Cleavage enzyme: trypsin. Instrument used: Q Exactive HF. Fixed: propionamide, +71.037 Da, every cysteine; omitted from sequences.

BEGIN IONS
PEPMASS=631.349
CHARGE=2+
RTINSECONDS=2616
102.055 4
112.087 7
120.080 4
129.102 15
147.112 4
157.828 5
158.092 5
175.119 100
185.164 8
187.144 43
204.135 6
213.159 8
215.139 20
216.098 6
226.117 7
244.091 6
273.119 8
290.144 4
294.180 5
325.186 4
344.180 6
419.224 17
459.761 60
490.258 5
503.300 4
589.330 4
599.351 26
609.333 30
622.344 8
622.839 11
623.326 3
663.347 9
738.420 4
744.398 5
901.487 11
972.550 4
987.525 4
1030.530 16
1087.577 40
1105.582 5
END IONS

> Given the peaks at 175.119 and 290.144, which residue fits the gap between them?
A residue mass of 115.027, that of aspartate (D), matches the observed gap of 115.025.

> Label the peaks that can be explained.
175.119 is y1 | 459.761 is y7^2 | 187.144 is a2 | 1087.577 is b9 | 599.351 is y5 | 215.139 is b2 | 1030.530 is y8-17 | 622.839 is precursor-17^2 | 901.487 is y7-17 | 663.347 is b5 | 213.159 is int VI | 273.119 is y2-17 | 185.164 is int VI-28 | 622.344 is precursor-18^2 | 112.087 is R-17 immonium | 344.180 is b3 | 158.092 is y1-17 | 972.550 is b8 | 738.420 is y6-17 | 290.144 is y2 | 102.055 is E immonium

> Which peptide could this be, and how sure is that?
TLEYRPVIDR (99%)

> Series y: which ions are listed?
y1, y2, y5 and y7.

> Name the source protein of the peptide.
Succinate dehydrogenase [ubiquinone] flavoprotein subunit, mitochondrial (SDHA, P31039), residues 639 to 648.

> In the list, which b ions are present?
b2, b3, b5, b8 and b9.